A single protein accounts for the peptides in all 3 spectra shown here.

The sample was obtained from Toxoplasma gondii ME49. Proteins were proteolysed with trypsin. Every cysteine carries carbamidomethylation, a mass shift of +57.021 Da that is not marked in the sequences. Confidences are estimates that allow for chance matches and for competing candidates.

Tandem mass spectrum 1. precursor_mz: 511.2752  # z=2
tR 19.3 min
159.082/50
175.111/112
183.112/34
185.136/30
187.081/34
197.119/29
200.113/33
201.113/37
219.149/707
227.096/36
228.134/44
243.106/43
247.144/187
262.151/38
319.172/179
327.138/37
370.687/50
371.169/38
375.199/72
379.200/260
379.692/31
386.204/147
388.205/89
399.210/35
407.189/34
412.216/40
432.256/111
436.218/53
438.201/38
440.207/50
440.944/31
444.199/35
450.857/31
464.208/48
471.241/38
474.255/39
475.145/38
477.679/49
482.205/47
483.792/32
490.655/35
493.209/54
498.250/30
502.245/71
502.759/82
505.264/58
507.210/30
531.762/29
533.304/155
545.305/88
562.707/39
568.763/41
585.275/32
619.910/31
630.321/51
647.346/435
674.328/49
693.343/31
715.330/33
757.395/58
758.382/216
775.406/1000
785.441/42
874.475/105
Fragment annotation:
262.151 → y(2)
319.172 → y(3)
432.256 → y(4)
533.304 → y(5)
647.346 → y(6)
775.406 → y(7)
388.205 → y(7)^2
874.475 → y(8)
247.144 → b(2)
375.199 → b(3)
630.321 → y(6)-NH3
757.395 → y(7)-H2O
758.382 → y(7)-NH3
379.200 → y(7)-H2O^2
379.692 → y(7)-NH3^2
219.149 → a(2)
502.759 → parent-NH3^2
228.134 → VQ internal
243.106 → QN internal
386.204 → NTLG internal
Rank 1: FVQNTLGSR
Conf.: 99%

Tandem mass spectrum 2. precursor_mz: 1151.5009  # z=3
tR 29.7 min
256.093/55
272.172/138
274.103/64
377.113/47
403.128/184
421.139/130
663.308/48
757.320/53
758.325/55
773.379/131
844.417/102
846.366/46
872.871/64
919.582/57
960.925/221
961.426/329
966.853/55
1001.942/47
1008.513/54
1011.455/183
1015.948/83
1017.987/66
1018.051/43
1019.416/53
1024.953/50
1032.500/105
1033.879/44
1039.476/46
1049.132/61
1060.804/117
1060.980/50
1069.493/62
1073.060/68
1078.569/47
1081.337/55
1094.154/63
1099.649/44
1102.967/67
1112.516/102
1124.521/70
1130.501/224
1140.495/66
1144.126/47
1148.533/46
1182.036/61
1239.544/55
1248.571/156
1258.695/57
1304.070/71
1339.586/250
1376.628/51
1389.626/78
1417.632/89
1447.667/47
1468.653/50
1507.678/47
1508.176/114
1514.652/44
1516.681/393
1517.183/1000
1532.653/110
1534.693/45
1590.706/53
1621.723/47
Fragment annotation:
272.172 → y(2)
773.379 → y(7)
844.417 → y(8)
1032.500 → y(10)
1248.571 → y(12)
1376.628 → y(13)
1447.667 → y(14)
1534.693 → y(15)
1621.723 → y(16)
960.925 → y(19)^2
1024.953 → y(20)^2
1124.521 → y(22)^2
1182.036 → y(23)^2
1239.544 → y(24)^2
1304.070 → y(25)^2
1339.586 → y(26)^2
1417.632 → y(28)^2
1516.681 → y(30)^2
1094.154 → y(32)^3
274.103 → b(3)
421.139 → b(4)
846.366 → b(9)
1532.653 → b(15)
872.871 → b(17)^2
1102.967 → b(22)^2
1130.501 → y(11)-NH3
1015.948 → y(20)-H2O^2
1507.678 → y(30)-H2O^2
1508.176 → y(30)-NH3^2
256.093 → b(3)-H2O
403.128 → b(4)-H2O
757.320 → b(8)-H2O
1468.653 → b(15)-CH4SO
1514.652 → b(15)-H2O
961.426 → y(19)^2 isotope
1517.183 → y(30)^2 isotope
Rank 1: GDTM(+15.99)PTGVAEDDKAQPDSSSAQTDSTAGSEVEPR
Conf.: 99%

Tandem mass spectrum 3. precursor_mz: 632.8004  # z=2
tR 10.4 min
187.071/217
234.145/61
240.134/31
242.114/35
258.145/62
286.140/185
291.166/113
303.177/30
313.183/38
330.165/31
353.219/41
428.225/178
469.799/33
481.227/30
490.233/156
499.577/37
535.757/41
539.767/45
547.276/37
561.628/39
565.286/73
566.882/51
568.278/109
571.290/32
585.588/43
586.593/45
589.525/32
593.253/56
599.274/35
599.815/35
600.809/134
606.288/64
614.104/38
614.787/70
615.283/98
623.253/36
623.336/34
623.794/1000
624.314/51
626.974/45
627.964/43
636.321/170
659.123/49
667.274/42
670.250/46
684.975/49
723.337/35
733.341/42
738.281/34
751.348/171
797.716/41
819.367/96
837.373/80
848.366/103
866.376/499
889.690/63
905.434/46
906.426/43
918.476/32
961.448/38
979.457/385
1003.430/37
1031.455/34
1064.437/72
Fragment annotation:
234.145 → y(2)
291.166 → y(3)
428.225 → y(4)
565.286 → y(5)
636.321 → y(6)
751.348 → y(7)
866.376 → y(8)
979.457 → y(9)
490.233 → y(9)^2
539.767 → y(10)^2
568.278 → y(11)^2
187.071 → b(2)
286.140 → b(3)
837.373 → b(8)
1031.455 → b(10)
547.276 → y(5)-H2O
733.341 → y(7)-H2O
848.366 → y(8)-H2O
961.448 → y(9)-H2O
481.227 → y(9)-H2O^2
819.367 → b(8)-H2O
258.145 → a(3)
623.794 → parent-H2O^2
Rank 1: EGVLDDAHHGSK
Conf.: 99%

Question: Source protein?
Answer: Heat shock protein 75, putative (TGME49_292920, A0A125YFW3).

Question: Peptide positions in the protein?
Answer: EGVLDDAHHGSK (537-548), FVQNTLGSR (678-686), GDTMPTGVAEDDKAQPDSSSAQTDSTAGSEVEPR (816-849).

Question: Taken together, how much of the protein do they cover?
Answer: Coverage by residue: 55 of 861 (6%).